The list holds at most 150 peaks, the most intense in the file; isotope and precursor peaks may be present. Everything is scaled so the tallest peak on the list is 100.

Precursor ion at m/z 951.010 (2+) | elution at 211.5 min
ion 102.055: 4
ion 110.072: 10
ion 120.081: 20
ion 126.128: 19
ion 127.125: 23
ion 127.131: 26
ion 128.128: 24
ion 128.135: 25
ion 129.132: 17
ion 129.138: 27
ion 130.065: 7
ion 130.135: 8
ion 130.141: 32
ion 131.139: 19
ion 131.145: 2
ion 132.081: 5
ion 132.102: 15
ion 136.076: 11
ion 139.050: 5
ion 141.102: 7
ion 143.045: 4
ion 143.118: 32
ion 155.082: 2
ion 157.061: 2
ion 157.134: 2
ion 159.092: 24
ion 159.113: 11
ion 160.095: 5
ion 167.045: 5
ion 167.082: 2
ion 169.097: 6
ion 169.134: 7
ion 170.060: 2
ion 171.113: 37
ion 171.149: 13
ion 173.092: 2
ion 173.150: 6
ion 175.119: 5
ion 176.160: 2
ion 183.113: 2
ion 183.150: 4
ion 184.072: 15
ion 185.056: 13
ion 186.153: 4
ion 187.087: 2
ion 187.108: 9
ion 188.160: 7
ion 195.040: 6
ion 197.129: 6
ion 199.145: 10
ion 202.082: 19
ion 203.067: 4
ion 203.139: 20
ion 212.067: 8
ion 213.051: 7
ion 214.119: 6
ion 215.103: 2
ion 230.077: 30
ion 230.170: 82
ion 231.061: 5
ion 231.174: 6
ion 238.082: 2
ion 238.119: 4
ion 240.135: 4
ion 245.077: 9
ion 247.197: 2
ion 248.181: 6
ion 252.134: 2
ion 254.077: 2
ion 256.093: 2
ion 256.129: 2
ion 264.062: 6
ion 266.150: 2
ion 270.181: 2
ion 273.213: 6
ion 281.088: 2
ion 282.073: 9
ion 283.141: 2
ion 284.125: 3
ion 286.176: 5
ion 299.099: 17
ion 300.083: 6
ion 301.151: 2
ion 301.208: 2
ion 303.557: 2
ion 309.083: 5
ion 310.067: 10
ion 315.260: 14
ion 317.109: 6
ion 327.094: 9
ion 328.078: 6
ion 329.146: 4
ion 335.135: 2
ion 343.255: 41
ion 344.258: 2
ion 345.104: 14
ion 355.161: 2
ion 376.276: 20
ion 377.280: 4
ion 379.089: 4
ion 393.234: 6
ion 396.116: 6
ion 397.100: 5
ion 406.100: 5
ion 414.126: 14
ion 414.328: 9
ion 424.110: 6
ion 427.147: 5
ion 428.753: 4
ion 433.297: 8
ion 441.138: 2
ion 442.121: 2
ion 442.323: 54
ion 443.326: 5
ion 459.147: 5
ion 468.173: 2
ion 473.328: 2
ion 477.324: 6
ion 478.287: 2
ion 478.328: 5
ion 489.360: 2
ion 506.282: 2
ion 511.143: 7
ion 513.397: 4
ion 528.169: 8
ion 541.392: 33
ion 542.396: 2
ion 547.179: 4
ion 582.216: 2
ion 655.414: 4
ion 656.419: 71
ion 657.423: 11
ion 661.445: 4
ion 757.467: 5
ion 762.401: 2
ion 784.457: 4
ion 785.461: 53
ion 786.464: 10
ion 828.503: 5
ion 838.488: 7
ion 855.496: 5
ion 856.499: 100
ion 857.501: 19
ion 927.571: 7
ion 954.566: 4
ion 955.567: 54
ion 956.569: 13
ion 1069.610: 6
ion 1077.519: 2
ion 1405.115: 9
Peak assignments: [(132.102, "y1 +L"), (203.139, "y2 +A"), (343.255, "b1 +(tmt)-L"), (442.323, "b2 +V"), (541.392, "b3 +V"), (656.419, "b4 +D"), (785.461, "b5 +E"), (856.499, "b6 +A"), (955.567, "b7 +V"), (1069.610, "b8 +N"), (838.488, "b6-H2O"), (315.260, "a1"), (414.328, "a2"), (513.397, "a3"), (757.467, "a5"), (828.503, "a6"), (927.571, "a7"), (270.181, "int. VVA"), (283.141, "int. NSV-H2O"), (286.176, "int. SVV"), (299.099, "int. DNS-H2O"), (301.151, "int. NSV"), (317.109, "int. DNS"), (329.146, "int. VND"), (345.104, "int. NDD"), (459.147, "int. NDDN"), (102.055, "imm E"), (230.170, "whole tag"), (126.128, "reporter ion"), (127.125, "reporter ion"), (127.131, "reporter ion"), (128.128, "reporter ion"), (128.135, "reporter ion"), (129.132, "reporter ion"), (129.138, "reporter ion"), (130.135, "reporter ion"), (130.141, "reporter ion"), (131.139, "reporter ion"), (131.145, "reporter ion"), (231.174, "whole tag 13C"), (344.258, "b1 13C"), (443.326, "b2 13C"), (542.396, "b3 13C"), (657.423, "b4 13C"), (786.464, "b5 13C"), (857.501, "b6 13C"), (956.569, "b7 13C")]
Assignment: (tmt)-LVVDEAVNDDNSVVAL
Confidence: secure, 99%
Runners-up: none
Modified residues: a TMT 6/10/11-plex tag on the N-terminus
Molecular formula: C79[13C]4H138N19[15N]O30
Calculated monoisotopic mass: 1899.9992 Da
Share of listed intensity explained: 58%
Bond coverage: 10 of 15
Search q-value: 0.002
From protein: Cell division cycle protein 48 (EMIHUDRAFT_439359, R1B302)
Position in protein: 20-35
Protein's organism: Emiliania huxleyi
Order not shown by the fragments: D9-V14

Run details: Source organism: Emiliania huxleyi. The sample was digested using trypsin. Spectra were recorded on Q Exactive HF using HCD fragmentation.